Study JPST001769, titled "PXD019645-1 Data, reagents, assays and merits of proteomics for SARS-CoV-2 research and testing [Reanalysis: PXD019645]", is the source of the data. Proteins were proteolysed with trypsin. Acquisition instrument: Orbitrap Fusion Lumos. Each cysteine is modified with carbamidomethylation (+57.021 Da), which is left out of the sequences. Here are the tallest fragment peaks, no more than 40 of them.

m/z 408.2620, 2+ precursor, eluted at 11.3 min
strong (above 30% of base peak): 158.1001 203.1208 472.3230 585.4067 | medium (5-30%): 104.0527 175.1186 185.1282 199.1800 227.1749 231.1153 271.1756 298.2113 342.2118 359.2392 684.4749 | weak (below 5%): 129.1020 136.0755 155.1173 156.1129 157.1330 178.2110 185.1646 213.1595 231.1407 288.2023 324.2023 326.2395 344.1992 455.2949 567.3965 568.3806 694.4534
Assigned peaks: y(1) = 175.1186, y(2) = 288.2023, y(3) = 359.2392, y(4) = 472.3230, y(5) = 585.4067, y(6) = 684.4749, b(2) = 231.1153, b(3) = 344.1992, y(2)-NH3 = 271.1756, y(3)-NH3 = 342.2118, y(4)-NH3 = 455.2949, y(5)-NH3 = 568.3806, a(2) = 203.1208, internal IA-CO = 157.1330, internal IA = 185.1282, internal VL-CO = 185.1646, internal LI-CO = 199.1800, internal VL = 213.1595, internal LI = 227.1749, internal LIA = 298.2113, immonium M = 104.0527
Peptide call: MVLIALR (prob. 99%)
Mods: none | Calculated mass: 814.5099 Da | Precursor error: -0.5 ppm | Matched intensity: 90% | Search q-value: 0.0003 | Neutral mass: 814.509 Da | Stretches of unproven order: none